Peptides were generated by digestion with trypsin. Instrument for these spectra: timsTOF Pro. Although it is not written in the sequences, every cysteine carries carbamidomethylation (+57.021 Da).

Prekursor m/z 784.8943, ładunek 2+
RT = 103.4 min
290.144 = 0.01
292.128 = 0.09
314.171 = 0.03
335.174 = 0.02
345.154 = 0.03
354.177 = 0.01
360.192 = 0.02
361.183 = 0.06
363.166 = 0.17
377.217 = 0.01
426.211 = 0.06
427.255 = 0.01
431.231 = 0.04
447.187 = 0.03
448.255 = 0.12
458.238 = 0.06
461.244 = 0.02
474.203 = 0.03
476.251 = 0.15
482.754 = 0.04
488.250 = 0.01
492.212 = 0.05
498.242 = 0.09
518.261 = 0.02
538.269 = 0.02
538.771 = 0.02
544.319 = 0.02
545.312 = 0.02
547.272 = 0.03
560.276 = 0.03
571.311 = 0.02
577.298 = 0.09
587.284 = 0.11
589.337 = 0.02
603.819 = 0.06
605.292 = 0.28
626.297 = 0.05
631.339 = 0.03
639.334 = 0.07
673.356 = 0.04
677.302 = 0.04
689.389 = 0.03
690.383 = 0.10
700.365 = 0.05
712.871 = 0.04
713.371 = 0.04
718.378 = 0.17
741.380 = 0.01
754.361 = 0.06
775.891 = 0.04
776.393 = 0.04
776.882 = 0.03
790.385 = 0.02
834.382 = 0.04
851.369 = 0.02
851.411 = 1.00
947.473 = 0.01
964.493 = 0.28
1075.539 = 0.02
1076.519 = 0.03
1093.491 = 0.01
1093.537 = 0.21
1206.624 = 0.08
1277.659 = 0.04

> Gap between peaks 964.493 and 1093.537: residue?
Gap of 129.044 observed, consistent with residue mass 129.043 for glutamate (E).

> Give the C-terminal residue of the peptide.
Arginine, R.

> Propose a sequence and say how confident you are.
SGFALELPQQHADR
Estimated confidence: high

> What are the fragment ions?
290.144 = y2, 292.128 = b3, 314.171 = internal-ALE, 335.174 = a4, 345.154 = b4-18, 354.177 = internal-PQQ, 361.183 = y3, 363.166 = b4, 426.211 = y7^2, 427.255 = internal-ALEL, 448.255 = a5, 458.238 = b5-18, 476.251 = b5, 482.754 = y8^2, 498.242 = y4, 538.269 = y9-18^2, 538.771 = y9-18^2 iso1, 547.272 = y9^2, 577.298 = a6, 587.284 = b6-18, 603.819 = y10^2, 605.292 = b6, 626.297 = y5, 639.334 = y11^2, 677.302 = internal-PQQHAD, 690.383 = a7, 700.365 = b7-18, 712.871 = y12^2, 713.371 = y12^2 iso1, 718.378 = b7, 741.380 = y13^2, 754.361 = y6, 775.891 = parent-18^2, 776.393 = parent-18^2 iso1, 834.382 = y7-17, 851.411 = y7, 947.473 = y8-17, 964.493 = y8, 1075.539 = y9-18, 1076.519 = y9-17, 1093.537 = y9, 1206.624 = y10, 1277.659 = y11

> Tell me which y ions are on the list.
y2, y3, y4, y5, y6, y7, y8, y9, y10, y11, y12 and y13.

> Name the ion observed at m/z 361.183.
m/z 361.183 represents y3, namely the last 3 residues (ADR), charge 1+.